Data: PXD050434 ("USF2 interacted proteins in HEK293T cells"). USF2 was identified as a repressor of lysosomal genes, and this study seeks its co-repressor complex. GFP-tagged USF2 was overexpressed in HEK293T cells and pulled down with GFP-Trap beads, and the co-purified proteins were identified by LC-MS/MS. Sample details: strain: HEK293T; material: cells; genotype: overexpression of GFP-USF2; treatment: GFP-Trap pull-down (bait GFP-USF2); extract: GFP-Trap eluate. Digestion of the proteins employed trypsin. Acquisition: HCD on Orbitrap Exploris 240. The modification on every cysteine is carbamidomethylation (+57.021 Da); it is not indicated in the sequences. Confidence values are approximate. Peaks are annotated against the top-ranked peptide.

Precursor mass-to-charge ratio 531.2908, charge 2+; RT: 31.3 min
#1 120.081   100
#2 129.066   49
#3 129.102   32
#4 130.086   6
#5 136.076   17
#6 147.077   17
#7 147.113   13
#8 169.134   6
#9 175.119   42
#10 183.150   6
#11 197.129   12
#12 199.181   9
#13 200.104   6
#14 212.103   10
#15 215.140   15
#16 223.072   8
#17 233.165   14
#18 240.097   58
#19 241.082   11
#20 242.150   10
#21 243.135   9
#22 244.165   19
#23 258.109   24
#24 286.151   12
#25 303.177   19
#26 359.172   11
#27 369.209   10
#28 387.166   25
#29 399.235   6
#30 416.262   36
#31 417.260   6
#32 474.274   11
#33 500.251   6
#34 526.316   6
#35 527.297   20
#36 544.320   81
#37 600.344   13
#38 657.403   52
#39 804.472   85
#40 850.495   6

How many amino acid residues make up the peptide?
Its length is 8 residues.

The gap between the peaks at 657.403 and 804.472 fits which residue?
Between the peaks lies a gap of 147.069, matching phenylalanine (F), for which the residue mass is 147.068.

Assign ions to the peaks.
  175.119 y1 +R
  303.177 y2 +Q
  416.262 y3 +L
  544.320 y4 +Q
  657.403 y5 +L
  804.472 y6 +F
  258.109 b2 +EQ
  286.151 y2-NH3
  399.235 y3-NH3
  527.297 y4-NH3
  240.097 b2-H2O
  241.082 b2-NH3
  387.166 b3-H2O
  500.251 b4-H2O
  242.150 int. LQ
  120.081 Imm-F

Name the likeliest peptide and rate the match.
EQFLQLQR [confident, 99%]